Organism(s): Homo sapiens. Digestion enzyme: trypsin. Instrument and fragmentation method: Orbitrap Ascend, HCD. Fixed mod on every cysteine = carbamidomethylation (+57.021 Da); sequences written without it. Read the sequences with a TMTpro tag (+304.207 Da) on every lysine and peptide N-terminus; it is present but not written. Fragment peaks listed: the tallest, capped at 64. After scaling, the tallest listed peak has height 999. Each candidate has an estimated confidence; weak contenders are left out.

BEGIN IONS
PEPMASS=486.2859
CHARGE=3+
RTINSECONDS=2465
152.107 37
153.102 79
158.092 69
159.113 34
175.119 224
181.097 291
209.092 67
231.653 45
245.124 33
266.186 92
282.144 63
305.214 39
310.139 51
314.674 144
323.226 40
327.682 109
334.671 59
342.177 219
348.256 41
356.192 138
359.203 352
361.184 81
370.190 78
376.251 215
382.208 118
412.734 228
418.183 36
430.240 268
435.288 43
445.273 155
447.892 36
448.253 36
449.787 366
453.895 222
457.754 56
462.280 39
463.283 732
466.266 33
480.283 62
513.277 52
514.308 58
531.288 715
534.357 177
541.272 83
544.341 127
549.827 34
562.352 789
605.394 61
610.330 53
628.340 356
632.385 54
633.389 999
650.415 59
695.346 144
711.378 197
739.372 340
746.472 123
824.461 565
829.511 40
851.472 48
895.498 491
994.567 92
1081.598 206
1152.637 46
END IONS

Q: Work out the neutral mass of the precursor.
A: First m/z − 1.00728, then × 3: 1455.836 Da.

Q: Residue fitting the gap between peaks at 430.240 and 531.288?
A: Gap: 101.048 | Match: threonine (T) | Residue mass: 101.048

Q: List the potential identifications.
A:
  ASVALT[Dehydrated]PTAPSR [probable, 90%]

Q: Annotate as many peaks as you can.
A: 175.12 y1+ +R, 359.20 y3+ +PS, 430.24 y4+ +A, 531.29 y5+ +T, 628.34 y6+ +P, 314.67 y6++, 711.38 y7+ +T[Dehydrated], 356.19 y7++, 824.46 y8+ +L, 412.73 y8++, 895.50 y9+ +A, 448.25 y9++, 994.57 y10+ +V, 1081.60 y11+ +S, 376.25 b1+ +A, 463.28 b2+ +S, 562.35 b3+ +V, 633.39 b4+ +A, 746.47 b5+ +L, 829.51 b6+ +T[Dehydrated], 158.09 y1-NH3+, 245.12 y2-NH3+, 342.18 y3-NH3+, 513.28 y5-H2O+, 610.33 y6-H2O+, 445.27 b2-H2O+, 544.34 b3-H2O+, 348.26 a1+, 435.29 a2+, 534.36 a3+, 605.39 a4+, 480.28 prec-H2O+++, 153.10 T[Dehydrated]P-CO internal, 181.10 T[Dehydrated]P internal, 282.14 T[Dehydrated]PT internal, 305.21 cleaved tag

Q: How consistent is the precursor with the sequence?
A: The m/z should be 486.2863 in theory, so the error is -0.8 ppm.

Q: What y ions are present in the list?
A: y1, y3, y4, y5, y6, y7, y8, y9, y10 and y11.

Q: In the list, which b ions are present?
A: b1, b2, b3, b4, b5 and b6.

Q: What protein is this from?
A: Protein ITPRID2 (ITPRID2, P28290), residues 1151 to 1162.